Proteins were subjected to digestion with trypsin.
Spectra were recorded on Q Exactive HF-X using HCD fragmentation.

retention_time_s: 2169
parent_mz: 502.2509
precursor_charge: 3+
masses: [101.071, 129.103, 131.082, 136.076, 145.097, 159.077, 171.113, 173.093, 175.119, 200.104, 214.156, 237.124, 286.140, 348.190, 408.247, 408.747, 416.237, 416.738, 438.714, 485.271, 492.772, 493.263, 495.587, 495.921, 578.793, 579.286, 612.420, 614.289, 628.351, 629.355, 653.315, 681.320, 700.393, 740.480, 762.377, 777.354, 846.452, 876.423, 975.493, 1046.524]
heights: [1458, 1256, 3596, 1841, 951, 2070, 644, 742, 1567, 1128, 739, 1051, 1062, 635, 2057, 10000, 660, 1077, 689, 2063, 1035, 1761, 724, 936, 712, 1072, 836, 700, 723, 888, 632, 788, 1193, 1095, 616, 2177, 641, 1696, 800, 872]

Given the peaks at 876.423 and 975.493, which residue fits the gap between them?
The peaks are 99.070 apart, matching valine (V) with residue mass 99.068.

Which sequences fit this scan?
SATAQAVVYEHGSGK
Estimated confidence: almost certain, 99%
Alternative assignments: -

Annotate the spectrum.
mz,ion
101.07,immonium Q
129.10,y1-H2O
131.08,a2
136.08,immonium Y
159.08,b2
348.19,y4
438.71,y8 2+
578.79,y11-H2O 2+
579.29,b11 2+
614.29,y6
777.35,y7
876.42,y8
975.49,y9
1046.52,y10

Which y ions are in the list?
y4, y6, y7, y8, y9 and y10.

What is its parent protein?
Small ribosomal subunit protein uS9m (Mrps9, Q9D7N3), residues 272 to 286.

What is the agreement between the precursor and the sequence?
Using the theoretical m/z of 502.2512, one obtains an error of -0.6 ppm.

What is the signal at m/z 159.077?
The m/z 159.077 peak is b2, meaning the first 2 residues (SA), charge 1+.